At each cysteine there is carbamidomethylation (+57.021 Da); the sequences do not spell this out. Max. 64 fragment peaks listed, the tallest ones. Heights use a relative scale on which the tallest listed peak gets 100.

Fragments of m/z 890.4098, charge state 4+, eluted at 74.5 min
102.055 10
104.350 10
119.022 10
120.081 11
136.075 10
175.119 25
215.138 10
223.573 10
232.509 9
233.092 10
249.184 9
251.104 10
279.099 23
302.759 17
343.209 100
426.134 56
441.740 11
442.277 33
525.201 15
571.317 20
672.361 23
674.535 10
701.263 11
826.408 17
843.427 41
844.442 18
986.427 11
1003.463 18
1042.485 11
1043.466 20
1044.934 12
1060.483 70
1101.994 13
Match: N[Deamidated]YM[Oxidation]VQTEDQYSFIHEALLEAVGCGNTEVPAR (fairly confident)
PTMs: deamidation on N1 and oxidation on M3; Precursor error: +0.6 ppm; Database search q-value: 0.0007; Observed mass: 3557.610 Da; Order not fixed by the main ion series: N1-Y2, Q5-V21, G24-N25, P29-A30
Fragment matches: immonium E 102.055 | immonium F 120.081 | immonium Y 136.075 | y1+ 175.119 | a2+ 251.104 | b2+ 279.099 | y3+ 343.209 | b3+ 426.134 | y4+ 442.277 | b4+ 525.201 | y5+ 571.317 | y6+ 672.361 | y8-NH3+ 826.408 | y8+ 843.427 | y9-NH3+ 986.427 | y9+ 1003.463 | y10-NH3+ 1043.466 | y10+ 1060.483

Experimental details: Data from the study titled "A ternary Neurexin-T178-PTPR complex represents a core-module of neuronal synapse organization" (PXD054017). Species listed for the study: Mus musculus and Rattus norvegicus. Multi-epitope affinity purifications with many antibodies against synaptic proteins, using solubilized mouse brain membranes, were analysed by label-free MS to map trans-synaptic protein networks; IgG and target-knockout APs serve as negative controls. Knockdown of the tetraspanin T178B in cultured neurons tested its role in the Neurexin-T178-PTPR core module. Digestion: trypsin.